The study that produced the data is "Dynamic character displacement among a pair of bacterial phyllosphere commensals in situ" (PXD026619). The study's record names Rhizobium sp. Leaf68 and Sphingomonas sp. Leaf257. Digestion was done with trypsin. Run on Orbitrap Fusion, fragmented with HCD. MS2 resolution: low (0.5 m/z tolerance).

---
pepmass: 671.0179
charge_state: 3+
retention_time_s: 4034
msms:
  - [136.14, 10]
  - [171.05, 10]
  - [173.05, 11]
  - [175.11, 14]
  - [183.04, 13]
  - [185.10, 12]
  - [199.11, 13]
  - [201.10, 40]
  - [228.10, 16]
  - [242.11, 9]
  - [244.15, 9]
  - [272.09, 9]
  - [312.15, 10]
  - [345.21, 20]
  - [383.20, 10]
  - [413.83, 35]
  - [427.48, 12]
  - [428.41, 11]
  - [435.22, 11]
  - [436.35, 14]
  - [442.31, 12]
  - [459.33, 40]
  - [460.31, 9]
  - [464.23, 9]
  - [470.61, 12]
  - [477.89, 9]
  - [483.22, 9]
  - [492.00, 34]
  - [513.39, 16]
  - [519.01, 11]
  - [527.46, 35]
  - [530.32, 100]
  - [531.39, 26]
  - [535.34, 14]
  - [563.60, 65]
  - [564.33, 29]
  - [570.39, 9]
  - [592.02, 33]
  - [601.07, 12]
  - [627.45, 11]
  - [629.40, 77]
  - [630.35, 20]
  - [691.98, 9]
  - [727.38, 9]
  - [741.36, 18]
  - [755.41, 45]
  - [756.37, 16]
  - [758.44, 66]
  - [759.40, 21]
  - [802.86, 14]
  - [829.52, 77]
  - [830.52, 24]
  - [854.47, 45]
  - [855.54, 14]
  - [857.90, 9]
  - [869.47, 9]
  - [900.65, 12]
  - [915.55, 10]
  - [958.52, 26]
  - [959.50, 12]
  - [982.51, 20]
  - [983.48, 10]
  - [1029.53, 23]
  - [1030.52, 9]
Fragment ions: imm(Y) 136.14, y(1) 175.11, b(2) 228.10, y(3) 345.21, y(4) 459.33, y(4) isotope 460.31, b(4) 464.23, b(9)^2+ 492.00, b(10)^2+ 527.46, y(5) 530.32, y(5) isotope 531.39, b(5) 535.34, a(6) 564.33, b(11)^2+ 592.02, b(12)^2+ 627.45, y(6) 629.40, y(6) isotope 630.35, b(13)^2+ 691.98, a(7) 727.38, b(14)^2+ or y(7)-NH3 741.36, b(7) 755.41, b(7) isotope 756.37, y(7) 758.44, y(7) isotope 759.40, y(8) 829.52, y(8) isotope 830.52, b(8) 854.47, b(8) isotope 855.54, y(9) 958.52, y(9) isotope 959.50, b(9) 982.51, b(9) isotope 983.48, y(10) 1029.53, y(10) isotope 1030.52
Possible identities:
* LNVHAGYVQAEAEVANGLR, near certain
Elemental formula: C87H139N27O28; Calculated mass: 2010.0283 Da; Error: +1.8 ppm; Share of listed intensity explained: 68%; Cleavages seen: 14 of 18; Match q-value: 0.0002; Protein match: TonB-dependent receptor (N4G62_07860, A0ABU5LPS2); Neutral mass: 2010.032 Da